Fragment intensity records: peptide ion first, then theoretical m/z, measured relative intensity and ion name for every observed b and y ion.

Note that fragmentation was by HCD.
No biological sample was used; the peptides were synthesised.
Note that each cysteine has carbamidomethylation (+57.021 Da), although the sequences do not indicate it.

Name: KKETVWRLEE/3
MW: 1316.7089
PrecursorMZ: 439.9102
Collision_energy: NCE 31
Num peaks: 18
129.102 16 b2(2+)
148.060 35 y1
257.197 5 b2
277.103 1 y2
293.682 4 b5(2+)
366.687 3 y5(2+)
386.240 3 b3
390.187 1 y3
416.222 1 y6(2+)
464.772 9 b7(2+)
487.287 7 b4
521.314 6 b8(2+)
546.288 28 y4
585.835 23 b9(2+)
595.314 2 y9(2+)
732.367 100 y5
831.436 4 y6
932.484 1 y7

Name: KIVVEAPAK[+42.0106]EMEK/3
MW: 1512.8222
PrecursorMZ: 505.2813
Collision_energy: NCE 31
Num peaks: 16
147.113 10 y1
242.186 2 b2
276.155 3 y2
341.255 5 b3
353.676 2 y5(2+)
407.196 8 y3
437.721 100 y7(2+)
440.323 13 b4
473.239 5 y8(2+)
536.238 13 y4
569.366 32 b5
640.403 34 b6
706.344 27 y5
777.381 38 y6
874.434 49 y7
945.471 3 y8

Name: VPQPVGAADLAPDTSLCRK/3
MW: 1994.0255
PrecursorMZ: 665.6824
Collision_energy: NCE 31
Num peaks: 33
147.113 4 y1
197.128 21 b2
325.187 21 b3
332.184 3 y5(2+)
382.708 15 y6(2+)
422.240 10 b4
440.221 4 y7(2+)
463.245 6 y3
488.748 98 y8(2+)
521.308 5 b5
524.266 14 y9(2+)
576.329 7 y4
578.330 4 b6
580.808 5 y10(2+)
638.322 4 y11(2+)
649.367 7 b7
663.361 13 y5
673.840 7 y12(2+)
720.404 4 b8
737.870 12 y14(2+)
764.408 28 y6
787.404 5 y15(2+)
835.431 60 b9
835.930 70 y16(2+)
879.435 18 y7
948.515 14 b10
976.488 100 y8
1019.552 10 b11
1047.525 16 y9
1160.609 5 y10
1275.636 3 y11
1346.673 4 y12
1474.732 3 y14

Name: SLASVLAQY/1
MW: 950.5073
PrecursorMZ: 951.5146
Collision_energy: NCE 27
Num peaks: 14
182.081 3 y1
201.123 18 b2
272.160 33 b3
310.140 54 y2
359.193 38 b4
381.177 23 y3
458.261 100 b5
494.261 41 y4
571.345 82 b6
593.329 15 y5
642.382 62 b7
680.361 5 y6
751.398 5 y7
770.441 28 b8

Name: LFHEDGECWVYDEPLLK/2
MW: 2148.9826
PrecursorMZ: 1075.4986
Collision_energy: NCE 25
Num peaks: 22
260.197 7 y2
398.219 23 b3
470.334 24 y4
527.261 12 b4
599.376 25 y5
642.288 13 b5
828.352 12 b7
877.467 19 y7
945.422 100 y15(2+)
976.535 13 y8
988.383 8 b8
1002.446 7 b16(2+)
1018.957 21 y16(2+)
1162.614 9 y9
1273.531 25 b10
1322.645 18 y10
1436.594 9 b11
1508.709 16 y12
1551.621 17 b12
1623.736 24 y13
1680.663 21 b13
1752.779 19 y14